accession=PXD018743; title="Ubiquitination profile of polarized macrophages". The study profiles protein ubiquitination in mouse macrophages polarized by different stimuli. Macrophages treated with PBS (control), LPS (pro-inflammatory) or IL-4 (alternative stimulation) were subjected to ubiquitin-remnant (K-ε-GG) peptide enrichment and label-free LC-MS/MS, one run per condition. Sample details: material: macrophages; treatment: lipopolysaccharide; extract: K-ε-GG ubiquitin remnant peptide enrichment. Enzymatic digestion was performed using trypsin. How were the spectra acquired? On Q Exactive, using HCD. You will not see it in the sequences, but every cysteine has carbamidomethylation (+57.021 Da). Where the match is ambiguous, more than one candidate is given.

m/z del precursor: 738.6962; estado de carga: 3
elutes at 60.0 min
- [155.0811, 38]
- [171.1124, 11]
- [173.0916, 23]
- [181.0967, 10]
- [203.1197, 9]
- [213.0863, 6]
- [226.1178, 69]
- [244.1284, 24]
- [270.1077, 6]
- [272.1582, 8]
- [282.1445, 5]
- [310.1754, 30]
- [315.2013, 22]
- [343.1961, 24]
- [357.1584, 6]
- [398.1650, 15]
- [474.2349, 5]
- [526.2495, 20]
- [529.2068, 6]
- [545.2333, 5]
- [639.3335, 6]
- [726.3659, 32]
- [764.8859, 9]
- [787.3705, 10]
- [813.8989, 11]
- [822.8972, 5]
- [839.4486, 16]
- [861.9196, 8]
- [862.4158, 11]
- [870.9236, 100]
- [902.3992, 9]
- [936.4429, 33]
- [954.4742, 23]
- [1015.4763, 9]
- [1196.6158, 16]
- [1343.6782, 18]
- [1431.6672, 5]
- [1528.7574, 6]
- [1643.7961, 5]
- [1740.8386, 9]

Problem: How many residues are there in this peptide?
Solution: 19 residues.

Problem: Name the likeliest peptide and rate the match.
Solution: ATAVMPDGQFK(gg)DISLSEYK
Match confidence: 99%

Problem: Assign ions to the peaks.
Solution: y2 (310.1754), y4 (526.2495), y5 (639.3335), y6 (726.3659), y7 (839.4486), y8 (954.4742), y9 (1196.6158), y10 (1343.6782), y12 (1528.7574), y12(2+) (764.8859), y13 (1643.7961), y14 (1740.8386), y14(2+) (870.9236), y15(2+) (936.4429), b2 (173.0916), b3 (244.1284), b4 (343.1961), b5 (474.2349), y14-18(2+) (861.9196), y14-17(2+) (862.4158), b2-18 (155.0811), b3-18 (226.1178), a4 (315.2013), int. AV (171.1124), int. PD (213.0863), int. PDG (270.1077), int. TAV (272.1582), int. PDGQ (398.1650), int. PDGQF (545.2333), int. PDGQFK(gg) (787.3705)

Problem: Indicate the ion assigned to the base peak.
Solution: It is y14(2+) at m/z 870.9236: the last 14 residues (PDGQFKDISLSEYK), charge 2+.

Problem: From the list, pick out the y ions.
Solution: y2, y4, y5, y6, y7, y8, y9, y10, y12, y13, y14 and y15.